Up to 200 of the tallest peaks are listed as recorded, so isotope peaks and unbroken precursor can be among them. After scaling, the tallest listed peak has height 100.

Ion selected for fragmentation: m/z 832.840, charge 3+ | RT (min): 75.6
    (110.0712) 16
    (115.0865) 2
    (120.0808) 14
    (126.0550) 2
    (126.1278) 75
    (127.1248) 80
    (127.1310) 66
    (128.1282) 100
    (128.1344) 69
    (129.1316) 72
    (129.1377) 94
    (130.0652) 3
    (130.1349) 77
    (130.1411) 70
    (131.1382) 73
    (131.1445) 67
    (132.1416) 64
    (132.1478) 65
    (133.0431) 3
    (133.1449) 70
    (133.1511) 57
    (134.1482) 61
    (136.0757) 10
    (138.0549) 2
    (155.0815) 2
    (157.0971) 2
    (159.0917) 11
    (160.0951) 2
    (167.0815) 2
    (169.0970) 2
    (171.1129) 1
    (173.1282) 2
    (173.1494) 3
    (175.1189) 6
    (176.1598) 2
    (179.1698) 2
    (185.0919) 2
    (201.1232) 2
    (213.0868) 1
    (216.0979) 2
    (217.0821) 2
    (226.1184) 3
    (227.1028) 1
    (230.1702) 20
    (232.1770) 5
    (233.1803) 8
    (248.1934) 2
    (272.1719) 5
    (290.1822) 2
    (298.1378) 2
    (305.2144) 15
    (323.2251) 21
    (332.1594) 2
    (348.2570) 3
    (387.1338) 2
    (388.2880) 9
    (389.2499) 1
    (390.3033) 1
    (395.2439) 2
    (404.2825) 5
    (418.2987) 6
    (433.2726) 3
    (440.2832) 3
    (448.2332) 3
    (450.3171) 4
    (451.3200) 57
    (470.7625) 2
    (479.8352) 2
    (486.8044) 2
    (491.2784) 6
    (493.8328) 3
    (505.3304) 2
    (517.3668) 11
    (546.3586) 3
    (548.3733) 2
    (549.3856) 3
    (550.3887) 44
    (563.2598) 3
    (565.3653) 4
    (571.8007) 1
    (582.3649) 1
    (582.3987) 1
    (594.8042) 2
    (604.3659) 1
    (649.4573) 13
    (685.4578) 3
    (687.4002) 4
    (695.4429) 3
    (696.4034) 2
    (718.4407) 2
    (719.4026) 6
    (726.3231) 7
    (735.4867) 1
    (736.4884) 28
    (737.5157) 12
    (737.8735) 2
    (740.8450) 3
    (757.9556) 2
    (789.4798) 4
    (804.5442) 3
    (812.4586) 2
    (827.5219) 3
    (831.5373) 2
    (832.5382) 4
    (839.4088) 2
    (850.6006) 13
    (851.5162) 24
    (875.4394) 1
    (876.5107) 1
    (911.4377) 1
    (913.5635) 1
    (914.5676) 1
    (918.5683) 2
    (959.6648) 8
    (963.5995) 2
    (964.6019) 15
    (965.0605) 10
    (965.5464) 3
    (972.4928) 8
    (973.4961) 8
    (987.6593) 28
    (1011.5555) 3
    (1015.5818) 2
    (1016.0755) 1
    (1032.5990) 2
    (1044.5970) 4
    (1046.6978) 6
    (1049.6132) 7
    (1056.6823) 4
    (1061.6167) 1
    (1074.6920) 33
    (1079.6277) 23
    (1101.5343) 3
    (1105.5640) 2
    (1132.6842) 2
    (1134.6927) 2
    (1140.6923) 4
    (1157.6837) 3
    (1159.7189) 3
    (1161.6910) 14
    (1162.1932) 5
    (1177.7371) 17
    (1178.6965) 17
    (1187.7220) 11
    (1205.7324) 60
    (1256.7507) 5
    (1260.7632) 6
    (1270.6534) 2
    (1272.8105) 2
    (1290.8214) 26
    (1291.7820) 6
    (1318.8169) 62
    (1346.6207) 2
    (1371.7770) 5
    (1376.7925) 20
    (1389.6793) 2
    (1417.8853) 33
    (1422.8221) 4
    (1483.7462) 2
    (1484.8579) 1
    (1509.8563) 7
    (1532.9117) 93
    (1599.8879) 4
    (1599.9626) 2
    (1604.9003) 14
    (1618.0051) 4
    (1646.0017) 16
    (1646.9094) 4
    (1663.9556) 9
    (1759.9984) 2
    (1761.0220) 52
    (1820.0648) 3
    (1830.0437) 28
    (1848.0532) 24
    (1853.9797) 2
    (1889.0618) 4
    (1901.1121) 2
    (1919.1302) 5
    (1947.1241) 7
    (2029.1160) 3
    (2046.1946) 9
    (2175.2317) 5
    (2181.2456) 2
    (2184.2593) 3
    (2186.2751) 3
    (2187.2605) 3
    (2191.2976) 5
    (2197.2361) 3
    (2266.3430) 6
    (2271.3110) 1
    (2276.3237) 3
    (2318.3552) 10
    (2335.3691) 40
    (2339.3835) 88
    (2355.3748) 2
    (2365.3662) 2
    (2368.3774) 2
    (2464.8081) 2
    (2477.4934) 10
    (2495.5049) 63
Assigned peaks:
  110.0712 imm H
  126.1278 reporter
  127.1248 reporter
  127.1310 reporter
  128.1282 reporter
  128.1344 reporter
  129.1316 reporter
  129.1377 reporter
  130.1349 reporter
  130.1411 reporter
  131.1382 reporter
  131.1445 reporter
  132.1416 reporter
  132.1478 reporter
  133.1449 reporter
  133.1511 reporter
  134.1482 reporter
  305.2144 whole tag
  451.3200 y1
  550.3887 y2
  649.4573 y3
  736.4884 y4
  737.5157 b1
  757.9556 b8-H2O++
  850.6006 b2
  851.5162 y5
  959.6648 a3
  964.6019 y6
  965.0605 b12-H2O++
  965.5464 b12-NH3++
  987.6593 b3
  1046.6978 a4
  1056.6823 b4-H2O
  1061.6167 y7-H2O
  1074.6920 b4
  1079.6277 y7
  1177.7371 a5
  1178.6965 y8
  1187.7220 b5-H2O
  1205.7324 b5
  1290.8214 a6
  1291.7820 y9
  1318.8169 b6
  1417.8853 b7
  1422.8221 y10
  1509.8563 y11
  1532.9117 b8
  1618.0051 a9
  1646.0017 b9
  1646.9094 y12
  1759.9984 y13
  1761.0220 b10
  1820.0648 a11
  1830.0437 b11-H2O
  1848.0532 b11
  1919.1302 a12
  1947.1241 b12
  2046.1946 b13
Proposed peptides:
  [+304.2071]-K[+304.2071]LHSMIVDLDSVVK[+304.2071] [99%]
Modifications: a TMTpro tag on the N-terminus, a TMTpro tag on K1 and a TMTpro tag on K14; Theoretical neutral mass: 2495.4967 Da; Matched intensity: 74%; Cleavages seen: 13 of 13; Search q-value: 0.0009; Taxon: Rattus norvegicus; Observed mass: 2495.498 Da; Cleavage: one end was not made by the enzyme; Order taken from the database: none

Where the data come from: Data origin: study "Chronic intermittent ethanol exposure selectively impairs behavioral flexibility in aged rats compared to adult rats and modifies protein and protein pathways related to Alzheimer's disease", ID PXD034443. This sample is of Rattus norvegicus origin. Conditions of this sample: material: hippocampus; time: young adult (8 weeks old at start); tmt mix: ethanol gavage and water gavage rats; fraction: 16. For digestion, trypsin was used. The spectra were recorded on Q Exactive HF.